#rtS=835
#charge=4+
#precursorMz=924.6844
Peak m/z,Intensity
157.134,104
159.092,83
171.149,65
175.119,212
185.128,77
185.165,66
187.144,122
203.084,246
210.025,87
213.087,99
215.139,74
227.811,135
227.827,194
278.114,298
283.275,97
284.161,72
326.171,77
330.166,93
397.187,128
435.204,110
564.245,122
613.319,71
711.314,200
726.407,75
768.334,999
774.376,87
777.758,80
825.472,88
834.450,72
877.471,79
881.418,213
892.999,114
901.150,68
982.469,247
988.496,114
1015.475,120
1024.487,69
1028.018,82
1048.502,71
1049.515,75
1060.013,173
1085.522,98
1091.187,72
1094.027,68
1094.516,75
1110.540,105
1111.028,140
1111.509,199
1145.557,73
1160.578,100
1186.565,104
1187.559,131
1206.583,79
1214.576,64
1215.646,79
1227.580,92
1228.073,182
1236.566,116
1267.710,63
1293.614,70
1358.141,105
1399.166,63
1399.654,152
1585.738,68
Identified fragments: y1 175.119, y3 435.204, y4 564.245, y5 711.314, y6 768.334, y7 881.418, y8 982.469, y9 1111.509, y28 3+ 1091.187, b3 278.114, b22 2+ 1236.566, y10-H2O 1206.583, b25-NH3 2+ 1399.654, int TL-CO 187.144, int TL 215.139, int PVS 284.161
Putative peptide: GGYFPVSPQDKFADIRDQMSMTLETIGFEMER
Estimated confidence: high
Mods: none
Elemental formula: C162H247N41O52S3
Share of listed intensity explained: 41%
Cleavages seen: 11 of 31

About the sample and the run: Sample conditions: material: bacterial colonies isolated from retail chicken meat; medium: selective agar, microaerobic, 37 °C; extract: whole-cell lysate, in-gel trypsin digest. The proteins had been digested by trypsin. Instrument used: Orbitrap Exploris 240.